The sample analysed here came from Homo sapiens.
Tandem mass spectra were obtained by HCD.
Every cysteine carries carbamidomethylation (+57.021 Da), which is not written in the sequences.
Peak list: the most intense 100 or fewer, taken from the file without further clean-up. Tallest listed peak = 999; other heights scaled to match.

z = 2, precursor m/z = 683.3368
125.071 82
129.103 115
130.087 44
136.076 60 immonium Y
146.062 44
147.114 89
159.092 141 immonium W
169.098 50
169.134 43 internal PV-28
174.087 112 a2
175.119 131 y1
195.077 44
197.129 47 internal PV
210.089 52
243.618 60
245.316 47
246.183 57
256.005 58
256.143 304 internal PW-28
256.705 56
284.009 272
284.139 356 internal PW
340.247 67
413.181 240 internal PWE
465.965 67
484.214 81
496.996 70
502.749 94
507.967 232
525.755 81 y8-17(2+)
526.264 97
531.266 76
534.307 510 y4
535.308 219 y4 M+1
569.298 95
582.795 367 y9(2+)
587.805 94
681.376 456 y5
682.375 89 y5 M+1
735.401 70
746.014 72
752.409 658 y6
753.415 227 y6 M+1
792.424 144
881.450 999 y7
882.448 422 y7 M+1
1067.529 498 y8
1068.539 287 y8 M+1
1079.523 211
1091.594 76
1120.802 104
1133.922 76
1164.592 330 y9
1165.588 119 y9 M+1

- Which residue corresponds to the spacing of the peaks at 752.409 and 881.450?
  The spacing of 129.041 matches glutamate (E), whose residue mass is 129.043.

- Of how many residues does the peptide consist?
  It contains 11 residues.

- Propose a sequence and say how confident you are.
  NSPWEAFPVYR
Match probability: 0.99

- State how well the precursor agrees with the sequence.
  Referenced to the computed m/z of 683.3329, the error is +5.6 ppm.

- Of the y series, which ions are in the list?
  y1, y4, y5, y6, y7, y8 and y9.

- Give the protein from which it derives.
  NADH dehydrogenase [ubiquinone] iron-sulfur protein 3, mitochondrial (NDUFS3, O75489), residues 236 to 246.